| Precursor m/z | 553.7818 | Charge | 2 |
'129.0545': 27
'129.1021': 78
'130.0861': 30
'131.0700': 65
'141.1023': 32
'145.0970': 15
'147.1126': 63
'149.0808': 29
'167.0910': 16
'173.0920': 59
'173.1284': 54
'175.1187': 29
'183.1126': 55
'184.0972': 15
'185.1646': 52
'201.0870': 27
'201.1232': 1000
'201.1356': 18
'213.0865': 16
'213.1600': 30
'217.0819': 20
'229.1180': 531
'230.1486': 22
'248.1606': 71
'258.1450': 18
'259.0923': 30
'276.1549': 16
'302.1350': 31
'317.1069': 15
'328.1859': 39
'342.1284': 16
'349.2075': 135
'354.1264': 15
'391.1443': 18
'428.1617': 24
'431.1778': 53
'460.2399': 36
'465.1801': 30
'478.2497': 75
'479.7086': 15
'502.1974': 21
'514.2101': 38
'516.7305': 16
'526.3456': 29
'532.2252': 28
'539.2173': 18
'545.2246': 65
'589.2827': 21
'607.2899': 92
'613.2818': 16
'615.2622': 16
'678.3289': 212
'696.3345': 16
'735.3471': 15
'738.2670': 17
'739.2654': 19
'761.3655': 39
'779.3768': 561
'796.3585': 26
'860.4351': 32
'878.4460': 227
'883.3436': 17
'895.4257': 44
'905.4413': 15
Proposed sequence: DLVTAEETTK [very strong]
Molecular formula: C46H79N11O20
Calculated mass: 1105.5503 Da
Precursor error: -1.1 ppm
Bonds covered: 8 of 9
Order not fixed by the main ion series: D1-L2
Assigned peaks:
| m/z | ion |
|---|---|
| 201.1232 | a2 |
| 779.3768 | y7 |
| 229.1180 | b2 |
| 878.4460 | y8 |
| 678.3289 | y6 |
| 349.2075 | y3 |
| 607.2899 | y5 |
| 129.1021 | y1-H2O |
| 478.2497 | y4 |
| 248.1606 | y2 |
| 147.1126 | y1 |
| 173.0920 | internal TA |
| 431.1778 | internal TAEE |
| 185.1646 | internal LV-CO |
| 761.3655 | y7-H2O |
| 328.1859 | b3 |
| 460.2399 | y4-H2O |
| 860.4351 | y8-H2O |
| 302.1350 | internal TAE |
| 259.0923 | internal EE |
| 213.1600 | internal LV |
| 130.0861 | y1-NH3 |
| 201.0870 | internal AE |
| 230.1486 | y2-H2O |
| 589.2827 | y5-H2O |
| 145.0970 | internal TA-CO |

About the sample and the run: Organism: Marchantia polymorpha. Protein digestion was performed with trypsin. Tandem mass spectra were obtained on Orbitrap Exploris 480 by means of HCD fragmentation.